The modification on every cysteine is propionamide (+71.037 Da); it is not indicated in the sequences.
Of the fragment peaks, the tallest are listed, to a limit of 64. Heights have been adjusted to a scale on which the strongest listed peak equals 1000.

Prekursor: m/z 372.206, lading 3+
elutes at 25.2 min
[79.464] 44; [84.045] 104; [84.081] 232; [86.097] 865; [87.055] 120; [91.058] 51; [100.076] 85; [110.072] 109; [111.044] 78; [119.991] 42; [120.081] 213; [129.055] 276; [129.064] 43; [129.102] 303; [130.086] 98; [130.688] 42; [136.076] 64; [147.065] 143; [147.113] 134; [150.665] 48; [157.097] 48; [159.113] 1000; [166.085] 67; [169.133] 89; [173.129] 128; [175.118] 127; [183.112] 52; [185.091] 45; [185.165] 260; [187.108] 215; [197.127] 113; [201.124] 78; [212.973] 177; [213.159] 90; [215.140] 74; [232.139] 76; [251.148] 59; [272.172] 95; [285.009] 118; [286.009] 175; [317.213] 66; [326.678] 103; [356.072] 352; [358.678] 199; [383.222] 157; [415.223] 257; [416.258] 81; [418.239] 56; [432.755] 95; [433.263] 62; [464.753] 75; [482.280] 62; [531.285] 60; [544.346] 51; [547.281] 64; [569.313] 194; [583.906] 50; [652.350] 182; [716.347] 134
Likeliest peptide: SVVLM[+15.9949]SHLGR
Probability: 99%
PTMs: oxidation on M5
Chemical formula: C47H83N15O14S
Matched intensity: 45%
Cleavages seen: 7 of 9
Residues whose order the peaks leave open: S1-V2, H7-L8
Assignments:
* 159.113 = a2
* 86.097 = L/I immonium
* 415.223 = y7^2+
* 187.108 = b2
* 358.678 = y6^2+
* 569.313 = y5
* 652.350 = y6-CH4SO
* 383.222 = y7-CH4SO^2+
* 716.347 = y6
* 175.118 = y1
* 110.072 = H immonium
* 326.678 = y6-CH4SO^2+
* 432.755 = y8-CH4SO^2+
* 232.139 = y2
* 464.753 = y8^2+
* 482.280 = y4

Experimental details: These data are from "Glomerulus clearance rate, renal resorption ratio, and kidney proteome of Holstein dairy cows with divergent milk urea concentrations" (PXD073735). The sample derives from Bos taurus. Conditions of this sample: strain: German Holstein; material: kidney cortex and medulla; medium: total mixed ration, 15% crude protein. Peptides were generated by digestion with trypsin. Spectrometer: Q Exactive HF.